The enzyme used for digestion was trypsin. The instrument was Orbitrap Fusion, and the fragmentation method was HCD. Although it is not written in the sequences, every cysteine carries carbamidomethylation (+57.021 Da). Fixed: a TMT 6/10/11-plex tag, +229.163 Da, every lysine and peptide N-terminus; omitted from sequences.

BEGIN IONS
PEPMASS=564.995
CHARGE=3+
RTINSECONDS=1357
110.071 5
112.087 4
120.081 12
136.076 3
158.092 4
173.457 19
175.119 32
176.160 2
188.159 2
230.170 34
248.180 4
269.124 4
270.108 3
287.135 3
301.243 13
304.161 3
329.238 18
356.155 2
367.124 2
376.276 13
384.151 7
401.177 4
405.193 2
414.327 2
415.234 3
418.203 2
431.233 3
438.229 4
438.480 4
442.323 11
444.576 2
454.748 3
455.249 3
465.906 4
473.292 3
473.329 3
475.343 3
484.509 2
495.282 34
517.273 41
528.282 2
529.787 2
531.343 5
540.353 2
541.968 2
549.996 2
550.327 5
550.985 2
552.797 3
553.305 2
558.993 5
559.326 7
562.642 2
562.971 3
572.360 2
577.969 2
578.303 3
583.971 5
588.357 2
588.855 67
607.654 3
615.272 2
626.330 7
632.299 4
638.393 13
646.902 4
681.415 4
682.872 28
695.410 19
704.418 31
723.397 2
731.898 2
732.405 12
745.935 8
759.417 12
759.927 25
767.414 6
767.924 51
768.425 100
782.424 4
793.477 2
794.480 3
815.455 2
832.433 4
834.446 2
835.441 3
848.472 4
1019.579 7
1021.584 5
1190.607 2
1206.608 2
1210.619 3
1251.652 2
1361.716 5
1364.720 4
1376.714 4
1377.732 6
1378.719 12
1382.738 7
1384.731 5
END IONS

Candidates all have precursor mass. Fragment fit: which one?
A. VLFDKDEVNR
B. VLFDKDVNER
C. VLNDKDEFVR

B fits best.

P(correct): 99%
Assignments: R-NH3 immonium (112.087); F immonium (120.081); y1-NH3 (158.092); y1 (175.119); tag ion (230.170); y2-NH3 (287.135); a1 (301.243); y2 (304.161); b1 (329.238); y3-NH3 (401.177); a2 (414.327); y3 (418.203); b2 (442.323); internal DK (473.292); y6 2+ (495.282); y4 (517.273); b5 2+ (531.343); y7 2+ (552.797); p-H2O 3+ (558.993); p-H2O 3+ isotope (559.326); internal KDV (572.360); b6 2+ (588.855); y5-NH3 (615.272); y8 2+ (626.330); y5 (632.299); b7 2+ (638.393); y9 2+ (682.872); b8 2+ (695.410); b4 (704.418); b9 2+ (759.927); y8 (1251.652)